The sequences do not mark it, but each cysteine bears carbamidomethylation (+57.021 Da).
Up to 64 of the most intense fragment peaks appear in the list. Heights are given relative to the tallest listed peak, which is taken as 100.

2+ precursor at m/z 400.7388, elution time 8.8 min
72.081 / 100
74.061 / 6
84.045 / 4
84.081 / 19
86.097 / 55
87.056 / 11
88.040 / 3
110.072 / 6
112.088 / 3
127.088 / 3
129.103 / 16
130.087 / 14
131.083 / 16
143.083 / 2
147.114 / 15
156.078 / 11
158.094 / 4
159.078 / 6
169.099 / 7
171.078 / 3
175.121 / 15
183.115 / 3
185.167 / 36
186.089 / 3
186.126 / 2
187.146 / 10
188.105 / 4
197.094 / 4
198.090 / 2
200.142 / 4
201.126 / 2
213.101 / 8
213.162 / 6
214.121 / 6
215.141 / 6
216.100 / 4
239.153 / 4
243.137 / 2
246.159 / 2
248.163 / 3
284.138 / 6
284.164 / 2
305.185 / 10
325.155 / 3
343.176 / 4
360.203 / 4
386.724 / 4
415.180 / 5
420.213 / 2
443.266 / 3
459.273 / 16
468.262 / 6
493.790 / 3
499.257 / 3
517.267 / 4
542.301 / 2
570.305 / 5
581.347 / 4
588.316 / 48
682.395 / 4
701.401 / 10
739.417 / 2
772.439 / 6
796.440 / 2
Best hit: VIEVNAR, probability 0.99
Molecular formula: C34H61N11O11
Calculated mass: 799.4552 Da
Error: +9.8 ppm
Share of listed intensity explained: 58%
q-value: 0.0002
From protein: Carbamoyl phosphate synthase arginine-specific large chain (CPA2, P03965)
Organism: Saccharomyces cerevisiae
Observed mass: 799.463 Da
Residues whose order the peaks leave open: none
Marked peaks:
72.081 / 100 (immonium V)
74.061 / 6 (unassigned)
84.045 / 4 (immonium E-H2O)
84.081 / 19 (unassigned)
86.097 / 55 (immonium L/I)
87.056 / 11 (immonium N)
88.040 / 3 (unassigned)
110.072 / 6 (unassigned)
112.088 / 3 (immonium R-NH3)
127.088 / 3 (unassigned)
129.103 / 16 (unassigned)
130.087 / 14 (unassigned)
131.083 / 16 (unassigned)
143.083 / 2 (unassigned)
147.114 / 15 (unassigned)
156.078 / 11 (unassigned)
158.094 / 4 (y1-NH3)
159.078 / 6 (unassigned)
169.099 / 7 (unassigned)
171.078 / 3 (unassigned)
175.121 / 15 (y1)
183.115 / 3 (unassigned)
185.167 / 36 (a2)
186.089 / 3 (internal NA)
186.126 / 2 (internal VN-CO)
187.146 / 10 (unassigned)
188.105 / 4 (unassigned)
197.094 / 4 (unassigned)
198.090 / 2 (unassigned)
200.142 / 4 (unassigned)
201.126 / 2 (unassigned)
213.101 / 8 (unassigned)
213.162 / 6 (b2)
214.121 / 6 (internal VN)
215.141 / 6 (internal IE-CO)
216.100 / 4 (unassigned)
239.153 / 4 (unassigned)
243.137 / 2 (internal IE)
246.159 / 2 (y2)
248.163 / 3 (unassigned)
284.138 / 6 (unassigned)
284.164 / 2 (unassigned)
305.185 / 10 (unassigned)
325.155 / 3 (unassigned)
343.176 / 4 (y3-NH3)
360.203 / 4 (y3)
386.724 / 4 (unassigned)
415.180 / 5 (unassigned)
420.213 / 2 (unassigned)
443.266 / 3 (unassigned)
459.273 / 16 (y4)
468.262 / 6 (unassigned)
493.790 / 3 (unassigned)
499.257 / 3 (unassigned)
517.267 / 4 (unassigned)
542.301 / 2 (unassigned)
570.305 / 5 (y5-H2O)
581.347 / 4 (unassigned)
588.316 / 48 (y5)
682.395 / 4 (unassigned)
701.401 / 10 (y6)
739.417 / 2 (unassigned)
772.439 / 6 (unassigned)
796.440 / 2 (unassigned)

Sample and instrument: Sample origin: Saccharomyces cerevisiae. The protease here was trypsin. Fragment ions were generated by HCD.